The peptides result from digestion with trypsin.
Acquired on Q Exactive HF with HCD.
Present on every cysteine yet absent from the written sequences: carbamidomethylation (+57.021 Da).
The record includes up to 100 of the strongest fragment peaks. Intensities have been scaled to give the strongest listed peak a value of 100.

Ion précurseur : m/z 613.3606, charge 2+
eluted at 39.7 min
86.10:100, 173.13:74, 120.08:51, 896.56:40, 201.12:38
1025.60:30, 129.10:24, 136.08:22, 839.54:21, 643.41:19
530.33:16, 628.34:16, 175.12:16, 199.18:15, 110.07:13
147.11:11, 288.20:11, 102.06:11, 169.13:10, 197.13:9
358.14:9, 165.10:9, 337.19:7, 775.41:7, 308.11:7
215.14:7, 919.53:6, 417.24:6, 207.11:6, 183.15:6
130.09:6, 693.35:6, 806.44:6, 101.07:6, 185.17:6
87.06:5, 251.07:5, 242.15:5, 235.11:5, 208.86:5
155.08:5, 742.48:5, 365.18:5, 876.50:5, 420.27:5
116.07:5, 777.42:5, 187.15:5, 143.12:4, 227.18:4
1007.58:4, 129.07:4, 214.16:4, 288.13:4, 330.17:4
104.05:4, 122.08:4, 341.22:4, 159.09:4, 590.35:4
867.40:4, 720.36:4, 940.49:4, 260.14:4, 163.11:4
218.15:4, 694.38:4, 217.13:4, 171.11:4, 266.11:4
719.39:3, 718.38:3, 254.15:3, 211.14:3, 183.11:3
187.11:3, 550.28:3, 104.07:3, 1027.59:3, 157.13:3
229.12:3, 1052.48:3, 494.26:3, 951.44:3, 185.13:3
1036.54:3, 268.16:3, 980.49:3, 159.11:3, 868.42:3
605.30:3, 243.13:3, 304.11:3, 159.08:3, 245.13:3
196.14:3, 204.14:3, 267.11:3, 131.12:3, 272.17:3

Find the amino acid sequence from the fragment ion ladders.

Charge 2+ and m/z 613.3606 put the neutral mass of the precursor at 1224.707 Da.

y series, C-terminal residue first, counted from water plus a proton (19.018):
y1 175.12: +156.10 = R
y2 288.20: +113.08 = L/I
y3 417.24: +129.04 = E
y4 530.33: +113.09 = L/I
y5 643.41: +113.08 = L/I
y6 742.48: +99.07 = V
y7 839.54: +97.06 = P
y8 896.56: +57.02 = G
y9 1025.60: +129.04 = E
Gap from the last y ion to MH+: 200.11 = a gap that fits L/I + S, or T + V (order open)

The steps fix {200.11}EGPVLLELR, where a mass stands for residues that they leave open. L stands for leucine or isoleucine, which have the same mass.

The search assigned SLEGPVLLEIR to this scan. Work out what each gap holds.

The gap of 200.11 is SL, calculated 200.116.
The whole peptide comes to 1224.708 Da, against 1224.707 measured.

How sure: near certain
Peak labels:
86.10: immonium L/I
173.13: a2
896.56: y8
201.12: b2
1025.60: y9
839.54: y7
643.41: y5
530.33: y4
175.12: y1
199.18: int. LL-CO
288.20: y2
102.06: immonium E
169.13: int. PV-CO
197.13: int. PV
215.14: int. LE-CO
417.24: y3
155.08: int. GP
742.48: y6
420.27: y7²⁺
227.18: int. LL
254.15: int. GPV
183.11: b2-H2O
243.13: int. LE